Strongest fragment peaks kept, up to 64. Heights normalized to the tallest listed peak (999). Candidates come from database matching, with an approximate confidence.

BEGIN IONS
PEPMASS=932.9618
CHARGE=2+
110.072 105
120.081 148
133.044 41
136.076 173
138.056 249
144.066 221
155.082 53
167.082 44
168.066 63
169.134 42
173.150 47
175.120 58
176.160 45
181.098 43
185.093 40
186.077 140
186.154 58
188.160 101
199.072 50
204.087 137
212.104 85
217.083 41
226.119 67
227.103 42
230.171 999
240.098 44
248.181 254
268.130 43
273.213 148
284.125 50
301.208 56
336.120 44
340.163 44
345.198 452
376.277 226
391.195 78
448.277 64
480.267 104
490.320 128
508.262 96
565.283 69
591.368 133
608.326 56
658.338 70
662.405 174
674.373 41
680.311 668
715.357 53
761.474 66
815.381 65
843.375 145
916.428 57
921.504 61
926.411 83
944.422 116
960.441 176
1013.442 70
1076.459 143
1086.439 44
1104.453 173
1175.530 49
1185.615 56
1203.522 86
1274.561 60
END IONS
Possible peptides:
- [TMT6plex]-DYGN[Deamidated]YTC[Carbamidomethyl]VATNK[TMT6plex] - almost certain
Chemical formula: C75[13C]8H127N17[15N]2O27S
Monoisotopic mass: 1863.9079 Da
Matched intensity: 59%
Cleavages seen: 11 of 11
Observed mass: 1863.909 Da
Residues whose order the peaks leave open: none
Peak annotations: y1 +K[TMT6plex] 376.277, y2 +N 490.320, y3 +T 591.368, y4 +A 662.405, y5 +V 761.474, y6 +C[Carbamidomethyl] 921.504, y8 +YT 1185.615, b1 +[TMT6plex]-D 345.198, b2 +Y 508.262, b3 +G 565.283, b4 +N[Deamidated] 680.311, b5 +Y 843.375, b6 +T 944.422, b7 +C[Carbamidomethyl] 1104.453, b8 +V 1203.522, b9 +A 1274.561, b6-H2O 926.411, b7-H2O 1086.439, a2 480.267, a5 815.381, a6 916.428, a7 1076.459, a8 1175.530, int. YGN[Deamidated] 336.120, C(cam) immonium 133.044, Y immonium 136.076, tag ion 230.171

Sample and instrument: The sample was sourced from Mus musculus. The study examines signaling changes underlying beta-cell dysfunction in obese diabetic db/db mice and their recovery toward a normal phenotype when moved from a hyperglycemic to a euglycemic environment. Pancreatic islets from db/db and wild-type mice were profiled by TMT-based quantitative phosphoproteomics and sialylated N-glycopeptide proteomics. Experimental condition: strain: C57BL/6J; material: pancreatic islets.